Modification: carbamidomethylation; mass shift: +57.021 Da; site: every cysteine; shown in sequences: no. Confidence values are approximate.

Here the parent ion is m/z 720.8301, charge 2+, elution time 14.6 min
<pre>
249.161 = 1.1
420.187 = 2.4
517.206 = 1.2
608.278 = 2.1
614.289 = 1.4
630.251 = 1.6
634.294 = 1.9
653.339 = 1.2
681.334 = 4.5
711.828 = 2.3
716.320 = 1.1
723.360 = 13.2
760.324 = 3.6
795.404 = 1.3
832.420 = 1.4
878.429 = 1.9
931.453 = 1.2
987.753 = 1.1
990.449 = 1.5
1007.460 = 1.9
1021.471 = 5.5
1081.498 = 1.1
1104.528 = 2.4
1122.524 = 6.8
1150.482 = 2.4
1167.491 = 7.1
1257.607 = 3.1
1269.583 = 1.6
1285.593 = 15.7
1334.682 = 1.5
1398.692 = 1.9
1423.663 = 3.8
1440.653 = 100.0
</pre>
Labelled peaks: y(3) 420.187 | y(6) 760.324 | b(5) 681.334 | b(8) 1021.471 | b(9) 1122.524 | b(10) 1285.593 | y(4)-H2O 517.206 | b(10)-H2O^2 634.294 | a(5) 653.339 | p-H2O^2 711.828 | p 1440.653
Best candidate: FFTREPQDTYH - likely, 75%
Neutral mass: 1439.646 Da

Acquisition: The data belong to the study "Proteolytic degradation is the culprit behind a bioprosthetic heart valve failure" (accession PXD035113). The sample under study is from Homo sapiens. The sample was digested using trypsin. Instrument used: maXis.